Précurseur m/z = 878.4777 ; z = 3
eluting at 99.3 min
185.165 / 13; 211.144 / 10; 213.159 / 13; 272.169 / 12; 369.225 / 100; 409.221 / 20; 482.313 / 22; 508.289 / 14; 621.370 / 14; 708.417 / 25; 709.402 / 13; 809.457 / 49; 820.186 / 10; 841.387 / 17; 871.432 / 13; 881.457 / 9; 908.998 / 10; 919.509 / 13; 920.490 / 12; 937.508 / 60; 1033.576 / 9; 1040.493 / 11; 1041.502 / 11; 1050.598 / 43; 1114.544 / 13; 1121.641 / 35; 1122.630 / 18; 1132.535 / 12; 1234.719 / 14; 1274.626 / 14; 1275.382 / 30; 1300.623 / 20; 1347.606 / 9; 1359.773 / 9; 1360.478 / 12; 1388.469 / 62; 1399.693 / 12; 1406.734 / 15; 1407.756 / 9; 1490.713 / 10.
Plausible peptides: {"GLGQEC[Propionamide]VLSSSPAVLALQTSLVFSR": "99%"}
Formula: C115H193N31O37S; Monoisotopic mass: 2632.3894 Da; Matched intensity: 45%; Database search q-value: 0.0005; Protein: DNA-dependent protein kinase catalytic subunit (PRKDC, P78527); Measured neutral mass: 2632.411 Da
Peak identities: 185.165 [int. VL-CO] | 213.159 [int. VL] | 409.221 [y3] | 508.289 [y4] | 621.370 [y5] | 809.457 [y7] | 871.432 [b8] | 919.509 [y8-H2O] | 920.490 [y8-NH3] | 937.508 [y8] | 1033.576 [y9-NH3] | 1050.598 [y9] | 1121.641 [y10] | 1132.535 [b11] | 1234.719 [y11] | 1300.623 [b13] | 1399.693 [b14]

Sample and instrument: The sample is from Homo sapiens. Proteolysis: trypsin. Fragmentation: HCD; instrument: Q Exactive HF.